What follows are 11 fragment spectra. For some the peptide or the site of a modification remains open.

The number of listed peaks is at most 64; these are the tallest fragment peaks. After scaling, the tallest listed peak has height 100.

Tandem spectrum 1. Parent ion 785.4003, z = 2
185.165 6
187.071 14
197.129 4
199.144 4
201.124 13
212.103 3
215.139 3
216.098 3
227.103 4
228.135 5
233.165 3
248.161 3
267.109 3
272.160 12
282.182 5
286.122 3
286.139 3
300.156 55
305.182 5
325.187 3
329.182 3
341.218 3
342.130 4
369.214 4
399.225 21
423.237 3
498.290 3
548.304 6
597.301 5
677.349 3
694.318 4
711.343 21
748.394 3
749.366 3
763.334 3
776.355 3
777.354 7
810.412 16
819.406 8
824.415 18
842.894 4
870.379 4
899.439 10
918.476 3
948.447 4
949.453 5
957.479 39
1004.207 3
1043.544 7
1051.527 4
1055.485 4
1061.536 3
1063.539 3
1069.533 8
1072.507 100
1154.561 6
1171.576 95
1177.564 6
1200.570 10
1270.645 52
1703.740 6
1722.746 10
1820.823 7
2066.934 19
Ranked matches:
1. DAIVVDFVNSSTFR (confidence 0.99)
Elemental formula: C70H108N18O23
Cleavages seen: 9 of 13
Assignments:
187.071	b_2
199.144	internal VV
272.160	a_3
300.156	b_3
399.225	b_4
423.237	y_3
498.290	b_5
597.301	y_5
694.318	y_6-NH3
711.343	y_6
810.412	y_7
957.479	y_8
1055.485	y_9-NH3
1072.507	y_9
1171.576	y_10
1270.645	y_11

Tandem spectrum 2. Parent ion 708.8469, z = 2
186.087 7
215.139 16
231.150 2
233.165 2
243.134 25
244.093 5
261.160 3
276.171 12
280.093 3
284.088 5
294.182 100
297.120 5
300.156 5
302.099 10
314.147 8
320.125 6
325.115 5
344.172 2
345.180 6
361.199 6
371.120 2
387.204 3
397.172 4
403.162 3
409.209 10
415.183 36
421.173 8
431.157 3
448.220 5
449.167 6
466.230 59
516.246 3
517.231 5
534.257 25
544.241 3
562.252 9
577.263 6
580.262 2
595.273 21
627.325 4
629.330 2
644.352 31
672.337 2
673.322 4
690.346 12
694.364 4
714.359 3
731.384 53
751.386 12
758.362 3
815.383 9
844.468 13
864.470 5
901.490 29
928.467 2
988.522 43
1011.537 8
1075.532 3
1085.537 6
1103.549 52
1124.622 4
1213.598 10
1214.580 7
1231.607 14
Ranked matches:
1. [Acetyl]-SDWKVDPDTRR (confidence 0.60)
2. something else (confidence 0.40)
Assignments:
403.162	a_3
431.157	b_3
627.325	y_5-NH3
644.352	y_5

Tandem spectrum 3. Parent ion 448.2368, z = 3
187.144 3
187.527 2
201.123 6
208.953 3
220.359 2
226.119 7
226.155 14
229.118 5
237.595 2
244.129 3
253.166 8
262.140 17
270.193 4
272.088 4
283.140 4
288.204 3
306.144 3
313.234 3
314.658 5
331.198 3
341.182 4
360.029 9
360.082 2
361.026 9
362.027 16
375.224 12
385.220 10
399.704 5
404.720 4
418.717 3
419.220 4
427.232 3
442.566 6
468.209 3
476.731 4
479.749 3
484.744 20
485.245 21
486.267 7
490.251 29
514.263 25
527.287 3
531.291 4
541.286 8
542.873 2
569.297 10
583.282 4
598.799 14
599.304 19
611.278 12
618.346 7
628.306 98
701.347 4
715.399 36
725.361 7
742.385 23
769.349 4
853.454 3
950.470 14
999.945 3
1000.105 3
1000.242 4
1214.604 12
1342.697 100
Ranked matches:
1. LRDENPKDLDK (confidence 0.99)
Elemental formula: C56H95N17O21
Cleavages seen: 9 of 10
Assignments:
201.123	internal DL-CO
226.155	internal PK
229.118	internal DL
244.129	y_2-H2O
253.166	b_2-NH3
262.140	y_2
270.193	b_2
306.144	b_5-NH3++
314.658	b_5++
341.182	internal PKD
375.224	y_3
385.220	b_3
418.717	b_7-NH3++
427.232	b_7++
442.566	precursor-NH3+++
479.749	y_8++
484.744	b_8++
485.245	b_8++ iso1
486.267	a_4
490.251	y_4
514.263	b_4
541.286	b_9++
569.297	internal PKDLD
598.799	b_10++
599.304	b_10++ iso1
611.278	b_5-NH3
618.346	y_5
628.306	b_5
715.399	y_6
725.361	b_6
853.454	b_7
950.470	b_8-H2O
1342.697	precursor

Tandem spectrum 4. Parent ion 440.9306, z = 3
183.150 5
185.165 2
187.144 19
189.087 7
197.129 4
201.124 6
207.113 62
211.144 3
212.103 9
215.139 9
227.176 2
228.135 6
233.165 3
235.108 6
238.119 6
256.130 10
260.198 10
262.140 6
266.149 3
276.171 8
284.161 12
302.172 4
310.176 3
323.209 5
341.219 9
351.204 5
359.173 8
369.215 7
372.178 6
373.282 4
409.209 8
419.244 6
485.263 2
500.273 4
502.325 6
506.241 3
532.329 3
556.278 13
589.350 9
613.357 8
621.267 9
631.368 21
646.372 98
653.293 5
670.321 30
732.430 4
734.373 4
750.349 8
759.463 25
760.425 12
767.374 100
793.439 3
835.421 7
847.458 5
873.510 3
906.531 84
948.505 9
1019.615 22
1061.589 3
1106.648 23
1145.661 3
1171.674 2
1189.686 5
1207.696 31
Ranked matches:
1. ITSIFKEELLK (confidence 0.99)
Elemental formula: C62H105N13O18
Cleavages seen: 9 of 10
Assignments:
187.144	y_3++
197.129	b_2-H2O
215.139	b_2
260.198	y_2
284.161	b_3-H2O
302.172	b_3
372.178	internal EEL
373.282	y_3
485.263	internal EELL
500.273	internal KEEL
502.325	y_4
613.357	y_5-H2O
631.368	y_5
759.463	y_6
906.531	y_7
948.505	b_8
1019.615	y_8
1061.589	b_9
1106.648	y_9
1189.686	y_10-H2O
1207.696	y_10

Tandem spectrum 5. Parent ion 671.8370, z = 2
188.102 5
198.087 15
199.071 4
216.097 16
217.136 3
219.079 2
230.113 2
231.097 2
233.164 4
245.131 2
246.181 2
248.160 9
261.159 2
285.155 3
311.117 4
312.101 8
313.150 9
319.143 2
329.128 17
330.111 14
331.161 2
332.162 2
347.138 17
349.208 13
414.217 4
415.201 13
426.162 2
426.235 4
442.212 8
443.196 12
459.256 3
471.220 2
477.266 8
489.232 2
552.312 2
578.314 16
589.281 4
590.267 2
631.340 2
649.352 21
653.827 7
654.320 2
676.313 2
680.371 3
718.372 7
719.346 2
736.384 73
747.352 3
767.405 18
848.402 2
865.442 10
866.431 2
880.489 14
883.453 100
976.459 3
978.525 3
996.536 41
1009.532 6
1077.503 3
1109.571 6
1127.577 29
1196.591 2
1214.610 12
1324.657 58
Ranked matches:
1. QSMLFSATQTTK (confidence 0.99)
Elemental formula: C57H95N15O20S
Cleavages seen: 10 of 11
Assignments:
188.102	a_2
198.087	b_2-H2O
199.071	b_2-NH3
216.097	b_2
217.136	internal ML-CO
219.079	internal SM
230.113	internal TQ
233.164	internal LF-CO
245.131	internal ML
248.160	y_2
261.159	internal LF
313.150	internal TQT-H2O
319.143	a_3
329.128	b_3-H2O
330.111	b_3-NH3
331.161	internal TQT
332.162	internal SML
347.138	b_3
349.208	y_3
442.212	b_4-H2O
443.196	b_4-NH3
459.256	y_4-H2O
477.266	y_4
578.314	y_5
589.281	b_5-H2O
590.267	b_5-NH3
631.340	y_6-H2O
649.352	y_6
676.313	b_6-H2O
718.372	y_7-H2O
736.384	y_7
747.352	b_7-H2O
848.402	b_8-H2O
865.442	y_8-H2O
866.431	y_8-NH3
883.453	y_8
976.459	b_9-H2O
978.525	y_9-H2O
996.536	y_9
1077.503	b_10-H2O
1109.571	y_10-H2O
1127.577	y_10
1196.591	y_11-H2O
1214.610	y_11

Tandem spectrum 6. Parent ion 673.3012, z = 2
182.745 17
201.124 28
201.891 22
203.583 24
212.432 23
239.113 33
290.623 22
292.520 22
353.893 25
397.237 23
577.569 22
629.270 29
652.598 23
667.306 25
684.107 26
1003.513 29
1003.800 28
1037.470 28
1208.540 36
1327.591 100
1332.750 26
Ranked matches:
1. HTFNEPMNNNK (confidence 0.90)
Elemental formula: C56H84N18O19S
Cleavages seen: 3 of 10
Assignments:
239.113	b_2
629.270	b_5
1208.540	y_10

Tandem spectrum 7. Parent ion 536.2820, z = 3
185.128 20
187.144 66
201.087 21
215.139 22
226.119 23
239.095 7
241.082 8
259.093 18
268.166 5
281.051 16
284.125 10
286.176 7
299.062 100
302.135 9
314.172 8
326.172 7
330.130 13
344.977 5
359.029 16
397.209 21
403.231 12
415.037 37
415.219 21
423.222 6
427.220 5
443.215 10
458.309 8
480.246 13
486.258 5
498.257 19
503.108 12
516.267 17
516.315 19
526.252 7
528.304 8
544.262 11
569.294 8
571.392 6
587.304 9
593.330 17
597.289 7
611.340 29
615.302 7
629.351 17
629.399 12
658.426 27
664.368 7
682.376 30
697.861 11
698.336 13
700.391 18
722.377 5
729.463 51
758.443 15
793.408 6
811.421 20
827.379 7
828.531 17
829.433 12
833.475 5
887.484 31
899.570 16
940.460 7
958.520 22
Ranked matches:
1. EEESILNYLLEVR (confidence 0.90)
Elemental formula: C71H115N17O25
Cleavages seen: 4 of 12
Assignments:
241.082	b_2-H2O
259.093	b_2
403.231	y_3
516.315	y_4
629.399	y_5

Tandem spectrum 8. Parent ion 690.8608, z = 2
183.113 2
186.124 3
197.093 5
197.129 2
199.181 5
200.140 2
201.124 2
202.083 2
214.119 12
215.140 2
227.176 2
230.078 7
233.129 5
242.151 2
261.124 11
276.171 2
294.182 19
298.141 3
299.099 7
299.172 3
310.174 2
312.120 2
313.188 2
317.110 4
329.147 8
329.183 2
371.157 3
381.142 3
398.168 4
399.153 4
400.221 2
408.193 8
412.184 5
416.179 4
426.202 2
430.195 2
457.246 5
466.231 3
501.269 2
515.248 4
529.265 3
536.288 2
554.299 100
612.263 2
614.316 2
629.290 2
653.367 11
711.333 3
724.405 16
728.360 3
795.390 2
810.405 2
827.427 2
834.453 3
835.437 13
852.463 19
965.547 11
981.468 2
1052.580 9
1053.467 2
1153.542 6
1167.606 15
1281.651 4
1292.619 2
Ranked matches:
1. VNDSLQAVPYFK (confidence 0.99)
Elemental formula: C64H97N15O19
Cleavages seen: 10 of 11
Assignments:
183.113	internal SL-H2O
186.124	a_2
197.093	b_2-NH3
197.129	internal VP
201.124	internal SL
202.083	internal ND-CO
214.119	b_2
230.078	internal ND
233.129	internal PY-CO
242.151	internal LQ
261.124	internal PY
276.171	y_2-H2O
294.182	y_2
299.099	internal NDS-H2O
299.172	internal QAV
312.120	b_3-NH3
313.188	internal LQA
317.110	internal NDS
329.147	b_3
329.183	internal SLQ
398.168	b_4-H2O
399.153	b_4-NH3
400.221	internal SLQA
408.193	internal PYF
416.179	b_4
430.195	internal NDSL
457.246	y_3
501.269	a_5
529.265	b_5
536.288	y_4-H2O
554.299	y_4
653.367	y_5
711.333	b_7-NH3
724.405	y_6
728.360	b_7
810.405	b_8-NH3
827.427	b_8
835.437	y_7-NH3
852.463	y_7
965.547	y_8
1052.580	y_9
1167.606	y_10
1281.651	y_11

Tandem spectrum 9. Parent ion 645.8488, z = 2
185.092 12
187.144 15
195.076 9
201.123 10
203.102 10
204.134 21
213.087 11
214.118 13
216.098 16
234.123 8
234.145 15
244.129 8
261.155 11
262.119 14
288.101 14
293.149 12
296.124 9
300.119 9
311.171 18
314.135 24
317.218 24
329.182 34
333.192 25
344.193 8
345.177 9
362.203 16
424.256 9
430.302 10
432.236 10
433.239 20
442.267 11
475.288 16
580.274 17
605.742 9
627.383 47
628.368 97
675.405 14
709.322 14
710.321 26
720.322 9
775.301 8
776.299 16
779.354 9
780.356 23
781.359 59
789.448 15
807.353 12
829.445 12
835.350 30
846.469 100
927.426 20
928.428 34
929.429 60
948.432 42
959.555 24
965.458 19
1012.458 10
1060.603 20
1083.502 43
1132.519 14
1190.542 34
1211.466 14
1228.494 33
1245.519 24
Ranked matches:
1. ETTLGNSLLQSK (confidence 0.99)
Elemental formula: C54H95N15O21
Cleavages seen: 8 of 11
Assignments:
203.102	a_2
213.087	b_2-H2O
234.145	y_2
311.171	internal LQS-H2O
314.135	b_3-H2O
329.182	internal LQS
344.193	y_3-H2O
345.177	y_3-NH3
362.203	y_3
442.267	internal SLLQ
475.288	y_4
675.405	y_6
789.448	y_7
829.445	y_8-NH3
846.469	y_8
959.555	y_9
1060.603	y_10

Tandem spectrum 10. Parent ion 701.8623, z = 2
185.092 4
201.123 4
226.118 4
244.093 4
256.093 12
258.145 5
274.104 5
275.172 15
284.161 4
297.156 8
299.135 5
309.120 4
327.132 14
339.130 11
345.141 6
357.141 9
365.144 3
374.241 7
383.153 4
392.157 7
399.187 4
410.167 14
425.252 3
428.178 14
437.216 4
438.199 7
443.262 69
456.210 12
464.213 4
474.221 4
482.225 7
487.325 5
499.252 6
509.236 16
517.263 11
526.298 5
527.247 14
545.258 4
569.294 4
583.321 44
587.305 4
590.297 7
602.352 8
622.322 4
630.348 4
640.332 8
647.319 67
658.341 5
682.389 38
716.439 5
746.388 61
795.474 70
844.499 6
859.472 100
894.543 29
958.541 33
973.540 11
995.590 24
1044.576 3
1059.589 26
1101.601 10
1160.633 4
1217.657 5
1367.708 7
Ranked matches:
1. STNGAEQLDIVQK (confidence 0.90)
Elemental formula: C58H99N17O23
Cleavages seen: 5 of 12
Assignments:
258.145	y_2-NH3
275.172	y_2
374.241	y_3
487.325	y_4
602.352	y_5
658.341	y_12++

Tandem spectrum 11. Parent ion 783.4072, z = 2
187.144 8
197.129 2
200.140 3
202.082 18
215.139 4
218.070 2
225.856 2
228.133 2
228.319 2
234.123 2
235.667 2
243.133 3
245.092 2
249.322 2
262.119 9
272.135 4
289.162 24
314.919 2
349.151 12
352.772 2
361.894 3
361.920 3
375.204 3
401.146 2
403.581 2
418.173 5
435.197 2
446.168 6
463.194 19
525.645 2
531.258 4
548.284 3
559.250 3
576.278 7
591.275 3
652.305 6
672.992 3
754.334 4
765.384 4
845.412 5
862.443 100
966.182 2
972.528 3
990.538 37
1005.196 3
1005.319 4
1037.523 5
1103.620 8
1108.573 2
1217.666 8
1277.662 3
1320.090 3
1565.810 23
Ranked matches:
1. GNFRTKPFENVEK (confidence 0.85)
2. something else (confidence 0.15)
Elemental formula: C70H108N20O21
Cleavages seen: 3 of 12
Assignments:
576.278	b_5
765.384	y_6
845.412	y_7-NH3
862.443	y_7
972.528	y_8-H2O
990.538	y_8
1565.810	precursor

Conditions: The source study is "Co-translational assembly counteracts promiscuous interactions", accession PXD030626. Material from Saccharomyces cerevisiae was analysed. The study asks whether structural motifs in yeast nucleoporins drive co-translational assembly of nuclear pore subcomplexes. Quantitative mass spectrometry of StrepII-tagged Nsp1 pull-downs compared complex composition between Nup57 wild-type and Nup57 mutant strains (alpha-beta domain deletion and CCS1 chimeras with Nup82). Cleaved with trypsin. Mass spectrometer used: Orbitrap Fusion Lumos. Where isotope peaks gave a fragment's charge, it was converted to its singly charged m/z.